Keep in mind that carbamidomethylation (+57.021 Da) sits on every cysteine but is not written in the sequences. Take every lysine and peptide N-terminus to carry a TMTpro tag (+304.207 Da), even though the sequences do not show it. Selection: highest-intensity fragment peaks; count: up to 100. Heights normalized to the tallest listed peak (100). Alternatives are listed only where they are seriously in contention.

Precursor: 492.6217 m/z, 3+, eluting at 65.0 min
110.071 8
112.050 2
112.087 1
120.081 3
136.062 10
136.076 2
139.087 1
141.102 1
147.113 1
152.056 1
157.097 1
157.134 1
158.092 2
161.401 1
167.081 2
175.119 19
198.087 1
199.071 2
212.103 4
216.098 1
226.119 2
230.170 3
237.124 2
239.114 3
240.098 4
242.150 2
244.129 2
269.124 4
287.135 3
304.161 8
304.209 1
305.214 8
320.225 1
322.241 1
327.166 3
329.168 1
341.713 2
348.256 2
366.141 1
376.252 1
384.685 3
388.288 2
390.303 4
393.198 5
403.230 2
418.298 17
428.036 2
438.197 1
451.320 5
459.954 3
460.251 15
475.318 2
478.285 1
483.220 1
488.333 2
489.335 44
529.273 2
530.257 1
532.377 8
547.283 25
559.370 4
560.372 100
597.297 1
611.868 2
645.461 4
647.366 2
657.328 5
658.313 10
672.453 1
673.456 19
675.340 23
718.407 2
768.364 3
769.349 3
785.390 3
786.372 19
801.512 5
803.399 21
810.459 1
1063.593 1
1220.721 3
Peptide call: LAAIQQSGVER [99%]
Modifications: only the fixed ones | Molecular formula: C57[13C]7H111N17[15N]2O20 | Error: +0.3 ppm | Matched intensity: 77% | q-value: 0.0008 | Neutral mass: 1474.843 Da | Order taken from the database: none
Annotation: 560.372 -> b3; 489.335 -> b2; 547.283 -> y5; 675.340 -> y6; 803.399 -> y7; 786.372 -> y7-NH3; 673.456 -> b4; 175.119 -> y1; 418.298 -> b1; 460.251 -> y4; 658.313 -> y6-NH3; 532.377 -> a3; 305.214 -> cleaved tag; 304.161 -> y2; 393.198 -> y7-H2O 2+; 657.328 -> y6-H2O; 801.512 -> b5; 645.461 -> a4; 390.303 -> a1; 785.390 -> y7-H2O; 287.135 -> y2-NH3; 244.129 -> SGV internal; 226.119 -> SGV-H2O internal; 242.150 -> IQ internal; 529.273 -> y5-H2O; 158.092 -> y1-NH3; 403.230 -> y3; 329.168 -> y6-H2O 2+; 112.087 -> imm. R-NH3; 530.257 -> y5-NH3; 198.087 -> QS-H2O internal; 216.098 -> QS internal; 157.097 -> GV internal

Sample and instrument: Sample species: Rattus norvegicus. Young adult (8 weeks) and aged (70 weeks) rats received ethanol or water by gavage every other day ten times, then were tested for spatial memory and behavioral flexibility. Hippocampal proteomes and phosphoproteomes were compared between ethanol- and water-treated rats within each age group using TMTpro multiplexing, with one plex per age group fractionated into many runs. Sample details: material: hippocampus; time: young adult (8 weeks old at start); extract: phosphopeptide enrichment; tmt mix: ethanol gavage and water gavage rats; fraction: 10. Enzyme: trypsin. Mass spectrometer used: Q Exactive HF.